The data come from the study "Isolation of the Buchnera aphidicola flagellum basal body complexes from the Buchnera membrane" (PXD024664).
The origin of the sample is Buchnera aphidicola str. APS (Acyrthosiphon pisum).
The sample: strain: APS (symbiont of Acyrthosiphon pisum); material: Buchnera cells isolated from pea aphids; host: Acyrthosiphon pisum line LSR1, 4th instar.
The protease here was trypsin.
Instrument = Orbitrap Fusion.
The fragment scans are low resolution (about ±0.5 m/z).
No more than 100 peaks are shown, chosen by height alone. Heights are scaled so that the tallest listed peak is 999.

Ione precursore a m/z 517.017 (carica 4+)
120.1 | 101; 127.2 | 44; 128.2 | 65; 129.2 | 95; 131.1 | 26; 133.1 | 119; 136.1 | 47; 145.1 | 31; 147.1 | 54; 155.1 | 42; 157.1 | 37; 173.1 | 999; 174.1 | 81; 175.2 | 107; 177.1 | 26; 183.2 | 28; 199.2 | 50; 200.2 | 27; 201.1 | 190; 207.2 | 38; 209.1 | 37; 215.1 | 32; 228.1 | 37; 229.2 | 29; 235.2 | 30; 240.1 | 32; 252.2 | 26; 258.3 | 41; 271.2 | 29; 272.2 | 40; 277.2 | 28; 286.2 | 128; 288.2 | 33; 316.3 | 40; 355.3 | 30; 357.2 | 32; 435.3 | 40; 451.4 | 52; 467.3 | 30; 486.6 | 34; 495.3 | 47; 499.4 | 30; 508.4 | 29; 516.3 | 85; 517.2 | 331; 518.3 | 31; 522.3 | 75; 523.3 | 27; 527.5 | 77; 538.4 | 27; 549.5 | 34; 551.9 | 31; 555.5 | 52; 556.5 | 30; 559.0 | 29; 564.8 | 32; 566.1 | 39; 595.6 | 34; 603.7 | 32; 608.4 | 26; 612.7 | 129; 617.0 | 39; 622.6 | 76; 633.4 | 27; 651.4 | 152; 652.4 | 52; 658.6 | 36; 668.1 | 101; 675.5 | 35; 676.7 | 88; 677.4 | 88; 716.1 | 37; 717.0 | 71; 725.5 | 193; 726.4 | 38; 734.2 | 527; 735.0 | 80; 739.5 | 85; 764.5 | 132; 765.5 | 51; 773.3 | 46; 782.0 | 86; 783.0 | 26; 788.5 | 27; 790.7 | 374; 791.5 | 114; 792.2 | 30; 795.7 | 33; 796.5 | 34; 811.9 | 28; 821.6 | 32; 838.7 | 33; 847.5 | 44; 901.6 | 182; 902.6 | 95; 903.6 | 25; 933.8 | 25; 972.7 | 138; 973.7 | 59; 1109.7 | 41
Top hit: TVGDILNENHAHIESFIR
Chance of being right: 0.99
Other contenders: -
Mods: none | Calculated monoisotopic mass: 2064.0389 Da | Explained intensity: 51% | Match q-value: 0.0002 | Source protein: Elongation factor Ts (tsf, P57326)
Labelled peaks: y1 at 175.2, y2 at 288.2, y3 at 435.3, y4 at 522.3, y5 at 651.4, y6 at 764.5, y7 at 901.6, y8 at 972.7, y9 at 1109.7, y9++ at 555.5, y10++ at 612.7, y11++ at 676.7, y12++ at 734.2, y13++ at 790.7, b2 at 201.1, b3 at 258.3, y1-H2O at 157.1, y2-NH3 at 271.2, y5-H2O at 633.4, b2-H2O at 183.2, b3-H2O at 240.1, a2 at 173.1, imm F at 120.1, y4 M+1 at 523.3, y5 M+1 at 652.4, y6 M+1 at 765.5, y7 M+1 at 902.6, y8 M+1 at 973.7